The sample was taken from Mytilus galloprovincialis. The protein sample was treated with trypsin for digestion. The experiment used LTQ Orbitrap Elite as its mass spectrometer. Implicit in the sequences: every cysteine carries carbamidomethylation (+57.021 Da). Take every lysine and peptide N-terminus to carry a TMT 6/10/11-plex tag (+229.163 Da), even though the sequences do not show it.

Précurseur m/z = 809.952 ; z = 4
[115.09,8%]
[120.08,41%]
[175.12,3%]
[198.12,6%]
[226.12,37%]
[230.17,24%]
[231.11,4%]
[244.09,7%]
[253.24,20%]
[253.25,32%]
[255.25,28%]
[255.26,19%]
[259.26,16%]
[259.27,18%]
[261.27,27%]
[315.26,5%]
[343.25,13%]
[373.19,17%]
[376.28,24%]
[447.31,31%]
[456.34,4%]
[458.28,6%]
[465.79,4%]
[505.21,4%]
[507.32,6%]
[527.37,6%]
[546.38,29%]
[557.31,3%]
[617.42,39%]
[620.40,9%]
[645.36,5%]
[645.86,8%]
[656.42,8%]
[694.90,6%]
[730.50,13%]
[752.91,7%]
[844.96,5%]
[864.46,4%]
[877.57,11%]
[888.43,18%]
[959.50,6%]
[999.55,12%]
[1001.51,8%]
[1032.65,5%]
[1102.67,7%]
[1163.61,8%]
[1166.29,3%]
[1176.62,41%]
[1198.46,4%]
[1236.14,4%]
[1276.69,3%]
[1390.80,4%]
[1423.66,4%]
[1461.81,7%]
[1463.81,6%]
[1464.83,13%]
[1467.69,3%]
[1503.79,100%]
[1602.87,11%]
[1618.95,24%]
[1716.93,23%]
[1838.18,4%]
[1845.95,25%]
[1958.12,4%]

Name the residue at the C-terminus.
Lysine, K.

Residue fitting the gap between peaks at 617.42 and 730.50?
Peak-to-peak difference 113.08; matches leucine or isoleucine (L/I), residue mass 113.08.

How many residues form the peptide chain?
23 residues long.

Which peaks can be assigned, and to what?
376.28  y1
447.31  y2
546.38  y3
617.42  y4
730.50  y5
877.57  y6
1102.67  y8
458.28  b2
465.79  b4++
1176.62  b6
645.36  b7++
694.90  b8++
1503.79  b9
1602.87  b10
1716.93  b11
1845.95  b12
198.12  int. PQ-CO
226.12  int. PQ
244.09  int. NE
373.19  int. PQF
557.31  int. PQFLA
120.08  imm(F)
230.17  tag ion

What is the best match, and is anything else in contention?
#1 EVKDMDIVDVNEAFAPQFLAVAK	99%

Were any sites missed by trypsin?
1, C-terminal to K3.

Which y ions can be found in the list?
y1, y2, y3, y4, y5, y6 and y8.

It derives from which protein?
Acetyl-CoA acyltransferase 2 (MGAL_10B023465, A0A8B6C5G7), residues 313 to 335 (not unique: other genes encoding it, 1).